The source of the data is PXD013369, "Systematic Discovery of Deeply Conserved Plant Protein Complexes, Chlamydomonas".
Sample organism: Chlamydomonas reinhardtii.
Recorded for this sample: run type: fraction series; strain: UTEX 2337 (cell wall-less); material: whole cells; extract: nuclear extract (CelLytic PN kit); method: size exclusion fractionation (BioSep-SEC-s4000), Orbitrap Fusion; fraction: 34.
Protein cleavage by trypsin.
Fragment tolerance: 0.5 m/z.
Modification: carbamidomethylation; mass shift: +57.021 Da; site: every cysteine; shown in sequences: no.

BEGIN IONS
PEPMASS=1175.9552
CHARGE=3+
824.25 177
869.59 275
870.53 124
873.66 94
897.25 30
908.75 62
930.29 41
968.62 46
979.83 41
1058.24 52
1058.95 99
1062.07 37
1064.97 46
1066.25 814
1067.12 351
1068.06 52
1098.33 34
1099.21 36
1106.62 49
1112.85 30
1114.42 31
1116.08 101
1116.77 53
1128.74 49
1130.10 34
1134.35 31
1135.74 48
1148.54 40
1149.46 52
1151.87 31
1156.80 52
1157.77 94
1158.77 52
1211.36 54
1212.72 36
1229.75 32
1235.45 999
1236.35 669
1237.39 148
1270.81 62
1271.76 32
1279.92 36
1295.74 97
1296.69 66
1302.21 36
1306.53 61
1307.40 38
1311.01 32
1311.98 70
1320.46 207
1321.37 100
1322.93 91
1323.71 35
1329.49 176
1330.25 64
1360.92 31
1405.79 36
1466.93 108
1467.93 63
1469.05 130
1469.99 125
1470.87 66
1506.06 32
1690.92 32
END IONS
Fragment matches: y(8) at 869.59, y(9) +V at 968.62, y(11) +ST at 1156.80, y(14) +PVN at 1466.93, b(12) at 1235.45, b(13) +A at 1306.53, b(14) +V at 1405.79, b(17) 2+ +LNI at 873.66, b(18) 2+ +I at 930.29, b(22) 2+ at 1128.74, b(25) 2+ +NST at 1279.92, b(26) 2+ +V at 1329.49, b(26)-H2O 2+ at 1320.46, y(8) isotope at 870.53, b(12) isotope at 1236.35, b(13) isotope at 1307.40, y(14) isotope at 1467.93
Proposed peptide: DLVTAVGQHCPGAVLNIISNPVNSTVPIAAEQLK (highly likely)
Mods: only the fixed ones; Formula: C154H257N43O49S; Explained intensity: 44%; Backbone bonds with an ion: 10 of 33; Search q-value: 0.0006